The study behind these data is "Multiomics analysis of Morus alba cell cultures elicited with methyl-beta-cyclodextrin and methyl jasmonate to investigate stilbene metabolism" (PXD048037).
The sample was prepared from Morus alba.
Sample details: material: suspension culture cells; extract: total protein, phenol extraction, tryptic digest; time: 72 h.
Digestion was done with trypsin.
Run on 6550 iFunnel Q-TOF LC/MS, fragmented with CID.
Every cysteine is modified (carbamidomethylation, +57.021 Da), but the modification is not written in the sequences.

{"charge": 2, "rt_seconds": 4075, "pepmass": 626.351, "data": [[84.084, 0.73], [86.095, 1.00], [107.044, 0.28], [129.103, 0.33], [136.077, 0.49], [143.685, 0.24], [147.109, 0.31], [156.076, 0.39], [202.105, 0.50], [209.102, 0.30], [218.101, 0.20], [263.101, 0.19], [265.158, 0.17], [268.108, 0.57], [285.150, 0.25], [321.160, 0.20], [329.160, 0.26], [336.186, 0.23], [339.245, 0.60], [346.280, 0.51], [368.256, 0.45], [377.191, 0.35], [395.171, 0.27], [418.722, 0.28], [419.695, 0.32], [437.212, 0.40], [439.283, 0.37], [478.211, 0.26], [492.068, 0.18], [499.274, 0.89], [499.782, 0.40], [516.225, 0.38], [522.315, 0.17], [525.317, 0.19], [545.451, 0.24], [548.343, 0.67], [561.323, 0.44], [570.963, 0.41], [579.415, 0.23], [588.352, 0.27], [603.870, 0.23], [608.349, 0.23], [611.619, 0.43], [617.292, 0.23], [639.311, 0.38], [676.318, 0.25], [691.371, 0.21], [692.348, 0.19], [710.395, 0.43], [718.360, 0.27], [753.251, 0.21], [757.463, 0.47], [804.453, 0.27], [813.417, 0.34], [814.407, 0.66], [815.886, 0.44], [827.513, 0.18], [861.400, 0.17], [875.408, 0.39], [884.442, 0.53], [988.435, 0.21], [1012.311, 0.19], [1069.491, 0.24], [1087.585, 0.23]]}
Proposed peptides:
#1 [Formyl]-LILAHDIATEK, probability 0.85
PTMs: formylation on the N-terminus
Calculated monoisotopic mass: 1250.6871 Da
Backbone bonds with an ion: 5 of 10
Measured neutral mass: 1250.687 Da
Stretches of unproven order: L1-I2, H5-D6, A8-K11
Peak assignments:
imm. L/I: 86.10
y(1)-H2O: 129.10
b(3): 368.26
y(9)++: 499.27
y(5): 561.32
b(6): 691.37
b(7): 804.45
y(7): 813.42
y(8): 884.44
b(10)-H2O: 1087.59